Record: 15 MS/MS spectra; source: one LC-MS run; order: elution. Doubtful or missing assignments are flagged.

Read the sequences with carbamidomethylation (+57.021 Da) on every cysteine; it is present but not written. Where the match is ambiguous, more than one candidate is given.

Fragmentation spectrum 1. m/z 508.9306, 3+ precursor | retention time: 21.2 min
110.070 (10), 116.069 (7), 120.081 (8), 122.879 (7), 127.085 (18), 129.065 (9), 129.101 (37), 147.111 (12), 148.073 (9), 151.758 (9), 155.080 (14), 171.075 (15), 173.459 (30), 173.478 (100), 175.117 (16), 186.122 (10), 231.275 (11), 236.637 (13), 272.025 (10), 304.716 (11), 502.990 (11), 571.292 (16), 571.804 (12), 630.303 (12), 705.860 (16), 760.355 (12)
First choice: not identified
Observed mass: 1523.770 Da

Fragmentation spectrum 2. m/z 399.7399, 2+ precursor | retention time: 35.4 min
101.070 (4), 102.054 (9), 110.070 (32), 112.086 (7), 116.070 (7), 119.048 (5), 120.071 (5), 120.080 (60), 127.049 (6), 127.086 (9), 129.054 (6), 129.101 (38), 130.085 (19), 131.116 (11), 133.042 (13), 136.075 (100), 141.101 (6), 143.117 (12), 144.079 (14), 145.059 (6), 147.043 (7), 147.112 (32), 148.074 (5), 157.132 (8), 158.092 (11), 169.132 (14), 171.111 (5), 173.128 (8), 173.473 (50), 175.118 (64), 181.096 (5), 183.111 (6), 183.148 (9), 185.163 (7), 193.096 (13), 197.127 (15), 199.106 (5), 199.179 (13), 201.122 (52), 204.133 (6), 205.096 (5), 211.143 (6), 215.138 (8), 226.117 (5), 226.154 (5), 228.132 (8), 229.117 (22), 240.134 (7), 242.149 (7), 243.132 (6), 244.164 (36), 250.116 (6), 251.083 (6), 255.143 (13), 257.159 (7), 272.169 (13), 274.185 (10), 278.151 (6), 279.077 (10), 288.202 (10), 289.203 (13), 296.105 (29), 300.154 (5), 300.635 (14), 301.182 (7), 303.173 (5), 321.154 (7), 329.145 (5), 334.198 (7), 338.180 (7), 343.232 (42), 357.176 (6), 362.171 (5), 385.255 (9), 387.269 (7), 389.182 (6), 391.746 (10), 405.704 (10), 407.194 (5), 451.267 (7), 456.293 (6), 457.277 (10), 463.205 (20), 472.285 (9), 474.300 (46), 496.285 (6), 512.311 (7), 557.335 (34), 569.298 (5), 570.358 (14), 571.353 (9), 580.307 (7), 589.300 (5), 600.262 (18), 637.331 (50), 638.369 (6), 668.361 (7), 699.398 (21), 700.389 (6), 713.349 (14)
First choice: VELNPVK [medium, 75%]; or anything else [very low, 25%]
Observed mass: 797.465 Da
Peak assignments: a2 (201.122) | y3 (343.232) | y1-18 (129.101) | y1 (147.112) | b2 (229.117) | y6 (699.398) | y1-17 (130.085) | y5 (570.358) | y4 (457.277) | imm. E (102.054)

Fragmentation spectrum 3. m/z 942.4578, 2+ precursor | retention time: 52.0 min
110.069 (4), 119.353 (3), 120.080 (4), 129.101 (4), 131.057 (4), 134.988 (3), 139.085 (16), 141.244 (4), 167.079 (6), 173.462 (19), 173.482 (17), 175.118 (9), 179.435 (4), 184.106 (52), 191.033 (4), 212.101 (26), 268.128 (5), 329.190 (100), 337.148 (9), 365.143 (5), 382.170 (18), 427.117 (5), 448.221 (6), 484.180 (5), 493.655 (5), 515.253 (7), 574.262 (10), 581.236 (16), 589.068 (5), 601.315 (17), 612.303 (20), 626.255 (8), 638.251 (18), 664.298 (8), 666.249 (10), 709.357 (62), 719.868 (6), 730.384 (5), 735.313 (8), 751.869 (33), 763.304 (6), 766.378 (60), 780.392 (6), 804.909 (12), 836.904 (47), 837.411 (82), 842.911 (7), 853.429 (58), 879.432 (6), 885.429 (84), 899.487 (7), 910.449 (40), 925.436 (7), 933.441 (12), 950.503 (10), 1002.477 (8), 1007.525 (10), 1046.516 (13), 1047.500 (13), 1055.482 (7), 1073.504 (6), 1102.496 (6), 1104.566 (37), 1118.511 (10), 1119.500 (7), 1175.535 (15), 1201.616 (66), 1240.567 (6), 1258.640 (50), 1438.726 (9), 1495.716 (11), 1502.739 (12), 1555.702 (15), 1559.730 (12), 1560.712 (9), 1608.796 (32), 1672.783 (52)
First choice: no confident match
Observed mass: 1882.901 Da

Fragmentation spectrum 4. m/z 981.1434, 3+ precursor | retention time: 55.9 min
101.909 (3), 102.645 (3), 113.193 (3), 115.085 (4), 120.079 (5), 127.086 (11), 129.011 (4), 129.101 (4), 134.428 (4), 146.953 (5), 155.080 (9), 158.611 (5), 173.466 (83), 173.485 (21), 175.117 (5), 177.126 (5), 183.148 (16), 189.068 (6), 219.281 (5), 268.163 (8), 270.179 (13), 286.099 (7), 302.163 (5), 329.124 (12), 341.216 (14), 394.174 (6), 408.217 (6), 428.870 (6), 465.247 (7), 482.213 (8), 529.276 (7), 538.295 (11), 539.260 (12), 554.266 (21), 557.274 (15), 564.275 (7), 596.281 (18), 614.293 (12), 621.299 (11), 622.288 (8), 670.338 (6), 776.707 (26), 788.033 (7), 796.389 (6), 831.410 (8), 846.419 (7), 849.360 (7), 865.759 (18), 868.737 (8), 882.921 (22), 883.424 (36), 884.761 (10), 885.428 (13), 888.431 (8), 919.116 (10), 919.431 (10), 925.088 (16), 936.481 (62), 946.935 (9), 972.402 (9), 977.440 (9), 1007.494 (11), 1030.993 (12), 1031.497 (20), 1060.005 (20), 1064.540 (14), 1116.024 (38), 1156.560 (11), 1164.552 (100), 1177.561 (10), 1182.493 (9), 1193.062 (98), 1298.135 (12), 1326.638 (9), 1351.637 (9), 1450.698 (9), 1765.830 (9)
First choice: none found
Observed mass: 2940.408 Da

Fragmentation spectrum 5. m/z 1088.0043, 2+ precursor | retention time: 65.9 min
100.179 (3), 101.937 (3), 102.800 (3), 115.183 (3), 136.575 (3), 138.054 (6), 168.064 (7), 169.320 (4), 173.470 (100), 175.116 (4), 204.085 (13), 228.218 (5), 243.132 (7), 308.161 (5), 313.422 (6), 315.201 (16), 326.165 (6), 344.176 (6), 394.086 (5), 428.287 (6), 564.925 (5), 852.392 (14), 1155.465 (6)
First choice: IETEPSETQEEDDLMLPAK [low, 60%]; or anything else [low, 40%]
Observed mass: 2173.994 Da
Peak assignments: y3 (315.201) | b2 (243.132) | b3-18 (326.165) | b3 (344.176) | y4 (428.287)

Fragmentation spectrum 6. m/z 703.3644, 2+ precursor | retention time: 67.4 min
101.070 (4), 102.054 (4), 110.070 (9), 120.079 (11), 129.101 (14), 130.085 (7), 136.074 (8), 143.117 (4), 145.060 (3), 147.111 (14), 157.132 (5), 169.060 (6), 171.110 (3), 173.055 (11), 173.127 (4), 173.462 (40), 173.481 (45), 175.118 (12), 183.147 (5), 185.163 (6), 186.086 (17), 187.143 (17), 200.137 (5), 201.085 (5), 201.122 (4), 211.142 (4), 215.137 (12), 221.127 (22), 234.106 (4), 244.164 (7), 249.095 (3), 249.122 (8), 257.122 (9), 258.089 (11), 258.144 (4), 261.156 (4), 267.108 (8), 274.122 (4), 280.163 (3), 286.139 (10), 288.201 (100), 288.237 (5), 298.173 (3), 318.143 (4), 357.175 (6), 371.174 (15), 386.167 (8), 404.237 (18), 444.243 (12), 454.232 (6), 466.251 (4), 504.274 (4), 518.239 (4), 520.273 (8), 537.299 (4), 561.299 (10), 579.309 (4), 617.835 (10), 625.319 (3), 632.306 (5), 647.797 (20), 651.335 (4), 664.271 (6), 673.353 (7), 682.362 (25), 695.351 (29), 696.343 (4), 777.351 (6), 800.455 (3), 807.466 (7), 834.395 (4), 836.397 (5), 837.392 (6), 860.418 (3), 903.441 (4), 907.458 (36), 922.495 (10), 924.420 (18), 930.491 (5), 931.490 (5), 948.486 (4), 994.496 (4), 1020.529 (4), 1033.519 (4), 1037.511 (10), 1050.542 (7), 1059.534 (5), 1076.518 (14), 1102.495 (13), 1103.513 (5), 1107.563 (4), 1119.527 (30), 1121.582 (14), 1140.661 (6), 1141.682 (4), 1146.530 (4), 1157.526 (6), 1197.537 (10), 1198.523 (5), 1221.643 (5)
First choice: GQAEIPCLYNLK [medium, 70%]; or anything else [very low, 30%]
Observed mass: 1404.714 Da
Peak assignments: y7 (907.458) | b2 (186.086) | y1-18 (129.101) | y1 (147.111) | b3 (257.122) | imm. Y (136.074) | y4-17 (520.273) | b4 (386.167) | y1-17 (130.085) | y7(2+) (454.232) | b2-17 (169.060) | imm. Q (101.070) | b10 (1146.530) | y8 (1020.529) | imm. E (102.054) | y4 (537.299)

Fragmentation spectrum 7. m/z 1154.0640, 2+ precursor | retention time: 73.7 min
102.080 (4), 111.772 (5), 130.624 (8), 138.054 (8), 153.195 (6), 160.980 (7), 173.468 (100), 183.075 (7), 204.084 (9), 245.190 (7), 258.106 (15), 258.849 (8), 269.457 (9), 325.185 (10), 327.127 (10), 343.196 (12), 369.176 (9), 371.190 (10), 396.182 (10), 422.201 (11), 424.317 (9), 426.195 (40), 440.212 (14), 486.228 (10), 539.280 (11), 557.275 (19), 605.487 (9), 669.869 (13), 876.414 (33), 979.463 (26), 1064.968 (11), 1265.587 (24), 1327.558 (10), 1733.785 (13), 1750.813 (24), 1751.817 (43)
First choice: EAGISVPTGMVANTPDEAYSVAK [low, 60%]; or anything else [low, 40%]
Observed mass: 2306.113 Da
Peak assignments: y17 M+1 (1751.817) | y9 (979.463) | y17 (1750.813) | y12 (1265.587) | b3 (258.106) | b5-18 (440.212) | y17-17 (1733.785) | a4 (343.196) | b6-18 (539.280) | b4 (371.190) | b2-18 (183.075)

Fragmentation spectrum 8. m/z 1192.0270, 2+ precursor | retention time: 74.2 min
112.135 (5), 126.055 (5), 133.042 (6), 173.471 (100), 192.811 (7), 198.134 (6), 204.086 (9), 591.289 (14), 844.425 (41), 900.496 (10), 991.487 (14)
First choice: GTVCEDVNECEVFPGVCINGK [low, 60%]; or anything else [low, 40%]
Observed mass: 2382.039 Da
Peak assignments: y8 (844.425) | y5 (591.289) | y9 (991.487) | imm. C(cam) (133.042)

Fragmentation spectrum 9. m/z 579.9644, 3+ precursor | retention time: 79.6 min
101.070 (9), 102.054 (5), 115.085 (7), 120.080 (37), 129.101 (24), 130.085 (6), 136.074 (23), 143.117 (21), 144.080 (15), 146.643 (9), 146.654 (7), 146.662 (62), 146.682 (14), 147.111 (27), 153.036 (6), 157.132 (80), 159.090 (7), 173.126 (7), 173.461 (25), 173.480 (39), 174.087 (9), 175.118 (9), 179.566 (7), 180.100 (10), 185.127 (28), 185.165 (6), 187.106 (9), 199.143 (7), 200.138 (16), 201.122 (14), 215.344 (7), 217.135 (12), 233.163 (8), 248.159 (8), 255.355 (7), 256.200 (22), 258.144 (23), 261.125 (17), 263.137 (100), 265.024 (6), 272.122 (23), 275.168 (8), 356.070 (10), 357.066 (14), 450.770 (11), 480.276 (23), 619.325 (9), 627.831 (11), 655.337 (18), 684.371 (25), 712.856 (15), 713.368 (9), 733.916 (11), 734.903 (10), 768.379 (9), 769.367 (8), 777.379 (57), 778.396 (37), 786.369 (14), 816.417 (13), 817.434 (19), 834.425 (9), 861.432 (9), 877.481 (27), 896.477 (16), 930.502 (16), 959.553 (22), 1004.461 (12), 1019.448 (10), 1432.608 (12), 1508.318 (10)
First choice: ALEDNRDFLEFLQK [medium, 80%]; or anything else [very low, 20%]
Observed mass: 1736.871 Da
Peak assignments: a2 (157.132) | y12(2+) (777.379) | imm. F (120.080) | b2 (185.127) | y1 (147.111) | y1-18 (129.101) | y2-17 (258.144) | y10(2+) (655.337) | y11(2+) (712.856) | imm. Q (101.070) | y2 (275.168) | y1-17 (130.085) | imm. E (102.054)

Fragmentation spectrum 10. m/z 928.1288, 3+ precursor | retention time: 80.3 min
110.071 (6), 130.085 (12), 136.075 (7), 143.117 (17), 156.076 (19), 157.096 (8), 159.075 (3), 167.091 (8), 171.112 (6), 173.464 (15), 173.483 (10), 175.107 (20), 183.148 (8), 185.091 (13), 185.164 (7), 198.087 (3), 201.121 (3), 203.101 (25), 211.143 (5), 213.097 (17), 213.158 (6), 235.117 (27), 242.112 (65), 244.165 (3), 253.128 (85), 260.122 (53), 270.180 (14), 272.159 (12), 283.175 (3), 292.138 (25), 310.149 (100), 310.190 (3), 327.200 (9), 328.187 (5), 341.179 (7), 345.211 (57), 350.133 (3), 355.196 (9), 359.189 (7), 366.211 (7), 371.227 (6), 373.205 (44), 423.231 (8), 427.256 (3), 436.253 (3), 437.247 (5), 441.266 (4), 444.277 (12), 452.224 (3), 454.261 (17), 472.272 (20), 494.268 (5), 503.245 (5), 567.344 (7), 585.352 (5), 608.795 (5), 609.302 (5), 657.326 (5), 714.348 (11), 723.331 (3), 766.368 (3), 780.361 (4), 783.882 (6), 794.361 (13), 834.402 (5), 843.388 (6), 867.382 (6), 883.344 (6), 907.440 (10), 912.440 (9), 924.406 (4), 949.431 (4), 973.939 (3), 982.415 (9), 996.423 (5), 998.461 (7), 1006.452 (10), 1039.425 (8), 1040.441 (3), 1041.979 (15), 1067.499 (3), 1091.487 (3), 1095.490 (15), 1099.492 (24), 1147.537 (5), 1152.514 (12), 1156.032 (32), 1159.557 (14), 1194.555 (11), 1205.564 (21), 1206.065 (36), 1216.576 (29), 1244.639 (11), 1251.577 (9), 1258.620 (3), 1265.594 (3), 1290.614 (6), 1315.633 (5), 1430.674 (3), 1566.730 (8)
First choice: no confident match
Observed mass: 2781.365 Da

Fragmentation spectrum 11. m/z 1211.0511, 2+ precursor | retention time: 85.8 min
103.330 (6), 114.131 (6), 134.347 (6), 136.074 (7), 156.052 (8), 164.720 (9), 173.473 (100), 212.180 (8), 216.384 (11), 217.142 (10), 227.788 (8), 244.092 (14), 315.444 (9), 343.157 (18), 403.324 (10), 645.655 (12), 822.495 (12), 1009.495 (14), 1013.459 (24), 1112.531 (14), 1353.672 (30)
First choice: no confident match
Observed mass: 2420.088 Da

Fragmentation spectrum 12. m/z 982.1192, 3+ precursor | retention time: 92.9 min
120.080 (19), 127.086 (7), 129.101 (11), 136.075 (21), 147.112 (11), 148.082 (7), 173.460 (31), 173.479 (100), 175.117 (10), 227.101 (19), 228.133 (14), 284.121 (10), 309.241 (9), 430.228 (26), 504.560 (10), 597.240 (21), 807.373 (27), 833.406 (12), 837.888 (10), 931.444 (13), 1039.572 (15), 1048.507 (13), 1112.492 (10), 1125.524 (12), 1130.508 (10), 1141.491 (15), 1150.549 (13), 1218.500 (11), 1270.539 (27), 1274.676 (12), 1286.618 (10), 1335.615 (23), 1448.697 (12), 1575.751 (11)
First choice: HIDCAPIYGNEPEIGEAFQELMGPEK [fairly high, 90%]
Matched intensity: 42%
Bond coverage: 9 of 25
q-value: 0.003
Observed mass: 2943.336 Da
Order not shown by the fragments: H1-A5, P6-I7, Y8-N10, P12-E13, G15-F18, Q19-M22, G23-E25
Peak assignments: b11 (1270.539) | b7 (807.373) | y4 (430.228) | y12 (1335.615) | b5 (597.240) | imm. Y (136.075) | imm. F (120.080) | b10 (1141.491) | y8 (931.444) | y13 (1448.697) | y1-18 (129.101) | y1 (147.112) | y15(2+) (837.888) | internal GPE (284.121)

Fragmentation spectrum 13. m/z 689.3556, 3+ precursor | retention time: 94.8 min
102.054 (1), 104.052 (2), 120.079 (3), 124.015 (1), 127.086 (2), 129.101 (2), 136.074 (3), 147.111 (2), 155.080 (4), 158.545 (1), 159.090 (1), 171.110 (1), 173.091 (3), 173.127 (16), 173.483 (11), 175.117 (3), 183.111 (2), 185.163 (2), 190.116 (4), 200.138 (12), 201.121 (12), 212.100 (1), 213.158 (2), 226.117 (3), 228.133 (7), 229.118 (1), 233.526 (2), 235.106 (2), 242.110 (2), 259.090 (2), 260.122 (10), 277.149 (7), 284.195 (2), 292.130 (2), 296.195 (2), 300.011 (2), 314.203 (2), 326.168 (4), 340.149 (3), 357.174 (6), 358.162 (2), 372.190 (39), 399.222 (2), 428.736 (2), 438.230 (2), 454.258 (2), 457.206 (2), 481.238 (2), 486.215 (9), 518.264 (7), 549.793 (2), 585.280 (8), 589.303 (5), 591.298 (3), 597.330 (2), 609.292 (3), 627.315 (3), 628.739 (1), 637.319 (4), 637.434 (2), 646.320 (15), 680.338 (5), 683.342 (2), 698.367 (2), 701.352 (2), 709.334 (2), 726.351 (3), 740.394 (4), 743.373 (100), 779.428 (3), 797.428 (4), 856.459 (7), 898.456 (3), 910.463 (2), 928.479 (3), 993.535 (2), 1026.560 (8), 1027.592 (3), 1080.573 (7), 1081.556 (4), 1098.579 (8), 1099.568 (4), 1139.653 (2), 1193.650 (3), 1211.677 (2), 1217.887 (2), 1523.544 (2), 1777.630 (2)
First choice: unidentified
Observed mass: 2065.045 Da

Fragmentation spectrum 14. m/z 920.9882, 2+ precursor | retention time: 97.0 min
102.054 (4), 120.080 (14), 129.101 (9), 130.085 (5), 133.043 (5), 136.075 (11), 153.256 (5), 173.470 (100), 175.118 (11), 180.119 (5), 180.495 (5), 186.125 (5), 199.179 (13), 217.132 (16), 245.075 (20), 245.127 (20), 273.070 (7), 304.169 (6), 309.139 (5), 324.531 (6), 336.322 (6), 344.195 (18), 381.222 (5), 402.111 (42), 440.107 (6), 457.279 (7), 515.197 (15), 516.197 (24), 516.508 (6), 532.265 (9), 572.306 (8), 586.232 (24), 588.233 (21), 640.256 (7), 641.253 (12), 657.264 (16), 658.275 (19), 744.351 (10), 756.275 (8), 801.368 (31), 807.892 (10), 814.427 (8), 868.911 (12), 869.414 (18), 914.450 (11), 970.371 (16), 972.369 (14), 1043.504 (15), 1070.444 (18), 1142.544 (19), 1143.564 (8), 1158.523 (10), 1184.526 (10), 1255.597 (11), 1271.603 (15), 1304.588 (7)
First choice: unassigned
Observed mass: 1839.962 Da

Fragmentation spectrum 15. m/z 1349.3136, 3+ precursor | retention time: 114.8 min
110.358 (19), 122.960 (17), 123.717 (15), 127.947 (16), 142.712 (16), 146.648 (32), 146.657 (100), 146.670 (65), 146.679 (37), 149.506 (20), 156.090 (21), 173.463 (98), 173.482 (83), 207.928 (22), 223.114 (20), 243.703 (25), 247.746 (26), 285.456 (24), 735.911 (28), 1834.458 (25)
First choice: no confident match
Observed mass: 4044.919 Da

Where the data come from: The sample analysed here came from Labeo rohita. Proteomic comparison of intestine tissue of Labeo rohita (rohu) infected with Aeromonas hydrophila versus PBS-injected controls, sampled 48 hours after challenge. Label-free discovery proteomics on four pooled samples per group, with targeted SRM validation. Sample details: material: intestine tissue; treatment: vehicle (PBS injection); time: 48 hours post infection. Digestion protease: trypsin. MS/MS on Orbitrap Fusion, fragmentation by HCD.